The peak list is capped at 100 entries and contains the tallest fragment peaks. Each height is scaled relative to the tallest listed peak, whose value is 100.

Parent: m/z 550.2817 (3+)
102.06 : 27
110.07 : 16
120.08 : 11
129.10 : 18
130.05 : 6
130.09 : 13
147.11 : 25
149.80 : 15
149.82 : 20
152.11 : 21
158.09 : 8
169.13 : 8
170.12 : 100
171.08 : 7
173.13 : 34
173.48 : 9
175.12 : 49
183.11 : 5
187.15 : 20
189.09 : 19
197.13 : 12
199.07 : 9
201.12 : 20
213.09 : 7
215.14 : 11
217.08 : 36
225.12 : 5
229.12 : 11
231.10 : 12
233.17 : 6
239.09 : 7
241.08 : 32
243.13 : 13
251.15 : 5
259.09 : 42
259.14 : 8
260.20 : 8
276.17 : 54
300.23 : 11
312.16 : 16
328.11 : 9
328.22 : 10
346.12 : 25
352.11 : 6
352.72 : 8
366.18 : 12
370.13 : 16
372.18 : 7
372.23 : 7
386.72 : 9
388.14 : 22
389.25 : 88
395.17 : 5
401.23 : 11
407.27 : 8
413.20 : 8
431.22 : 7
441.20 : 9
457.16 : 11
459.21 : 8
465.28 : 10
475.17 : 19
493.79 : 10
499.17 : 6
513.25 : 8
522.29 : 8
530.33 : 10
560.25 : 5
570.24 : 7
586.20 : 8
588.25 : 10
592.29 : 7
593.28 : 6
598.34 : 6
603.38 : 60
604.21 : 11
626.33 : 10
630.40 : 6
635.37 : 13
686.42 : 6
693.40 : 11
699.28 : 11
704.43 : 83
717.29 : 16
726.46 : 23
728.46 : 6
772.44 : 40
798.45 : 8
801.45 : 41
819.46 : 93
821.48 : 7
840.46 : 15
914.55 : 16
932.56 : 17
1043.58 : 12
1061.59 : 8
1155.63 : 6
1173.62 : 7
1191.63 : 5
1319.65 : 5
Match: ISEEEELDTK[hydroxyisobutyryl]LTR [very likely]
Chemical formula: C69H117N17O29 | Intensity explained: 62% | Bond coverage: 10 of 12 | From protein: Astrocytic phosphoprotein PEA-15 (Pea15, Q62048)
Assigned peaks:
102.06 imm E
158.09 y1-NH3
173.13 a2
175.12 y1
183.11 b2-H2O
187.15 int. LT-CO
189.09 int. SE-CO
197.13 int. LT-H2O
199.07 int. SE-H2O
201.12 b2
215.14 int. LT
217.08 int. SE
225.12 int. EL-H2O
229.12 int. LD
231.10 int. EE-CO
241.08 int. EE-H2O
243.13 int. EL
259.09 int. EE
259.14 y2-NH3
276.17 y2
300.23 int. K[hydroxyisobutyryl]L-CO
312.16 b3-H2O
328.11 int. SEE-H2O
328.22 int. K[hydroxyisobutyryl]L
346.12 int. SEE
352.72 y5++
370.13 int. EEE-H2O
372.18 int. EEL
372.23 y3-NH3
388.14 int. EEE
389.25 y3
401.23 y6-H2O++
431.22 a4
441.20 b4-H2O
459.21 b4
475.17 int. SEEE
522.29 y8-H2O++
560.25 a5
588.25 b5
603.38 y4
686.42 y5-H2O
699.28 b6-H2O
704.43 y5
717.29 b6
801.45 y6-H2O
819.46 y6
1043.58 y8-H2O
1061.59 y8

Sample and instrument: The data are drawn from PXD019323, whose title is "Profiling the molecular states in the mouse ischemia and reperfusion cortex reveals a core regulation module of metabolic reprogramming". Taxonomy: Mus musculus. The digestion used trypsin. Fragmentation by HCD; spectra measured on Q Exactive Plus.